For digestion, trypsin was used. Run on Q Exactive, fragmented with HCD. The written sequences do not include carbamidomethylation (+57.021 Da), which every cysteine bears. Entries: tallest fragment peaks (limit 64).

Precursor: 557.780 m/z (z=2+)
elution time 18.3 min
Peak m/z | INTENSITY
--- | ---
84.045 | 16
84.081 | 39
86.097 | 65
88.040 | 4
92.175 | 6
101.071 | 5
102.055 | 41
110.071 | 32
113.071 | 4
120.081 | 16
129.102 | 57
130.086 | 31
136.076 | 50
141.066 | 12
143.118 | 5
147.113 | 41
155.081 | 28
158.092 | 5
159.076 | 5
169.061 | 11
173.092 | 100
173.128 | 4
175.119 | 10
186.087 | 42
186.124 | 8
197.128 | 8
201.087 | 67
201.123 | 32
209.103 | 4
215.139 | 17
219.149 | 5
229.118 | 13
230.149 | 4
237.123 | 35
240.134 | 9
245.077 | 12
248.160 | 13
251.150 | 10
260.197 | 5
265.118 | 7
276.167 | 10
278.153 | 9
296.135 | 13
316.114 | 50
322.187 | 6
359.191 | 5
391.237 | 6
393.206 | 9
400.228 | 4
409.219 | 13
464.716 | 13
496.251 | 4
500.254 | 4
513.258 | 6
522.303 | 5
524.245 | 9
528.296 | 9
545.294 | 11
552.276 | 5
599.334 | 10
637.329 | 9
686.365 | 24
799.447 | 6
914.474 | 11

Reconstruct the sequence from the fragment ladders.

For the precursor at m/z 557.780 in charge state 2+, the neutral mass is 1113.545 Da.

y series (read from the C-terminus; start 19.018, water plus a proton):
y1 147.113: +128.095 = K
y2 278.153: +131.040 = M
y3 391.237: +113.084 = L/I
y4 528.296: +137.059 = H
y5 599.334: +71.038 = A
y6 686.365: +87.031 = S
y7 799.447: +113.082 = L/I
y8 914.474: +115.027 = D
Spacing between the final y ion and MH+: 200.08 = a gap consistent with A + E

Reading the b ions from the N-terminus, with a proton (1.007) as the start:
b2 201.087: +200.080 = a gap consistent with A + E
b3 316.114: +115.027 = D

That gives (200.080 Da)DLSAHLMK; these steps do not settle the rest. Read L as L or I.

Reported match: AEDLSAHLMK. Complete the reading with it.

AE accounts for the 200.080 gap (calc. 200.080).
Total: 1113.549 Da calculated, 1113.545 Da from the precursor.

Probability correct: 99%
Annotation: {"a_2": 173.092, "b_2": 201.087, "imm L/I": 86.097, "y_1-H2O": 129.102, "b_3": 316.114, "imm E": 102.055, "y_1": 147.113, "imm K-NH3": 84.081, "imm H": 110.071, "internal-LS": 201.123, "y_1-NH3": 130.086, "y_6": 686.365, "imm E-H2O": 84.045, "internal-LSAH": 409.219, "internal-DL": 229.118, "internal-SAH": 296.135, "internal-SA-H2O": 141.066, "internal-ED": 245.077, "y_8": 914.474, "y_5": 599.334, "internal-HL": 251.150, "y_2": 278.153, "y_4": 528.296, "y_3": 391.237, "internal-AHL": 322.187, "y_9-H2O^2": 513.258, "y_7": 799.447, "internal-SA": 159.076, "y_7^2": 400.228, "imm D": 88.040, "internal-LS-CO": 173.128, "internal-AH": 209.103}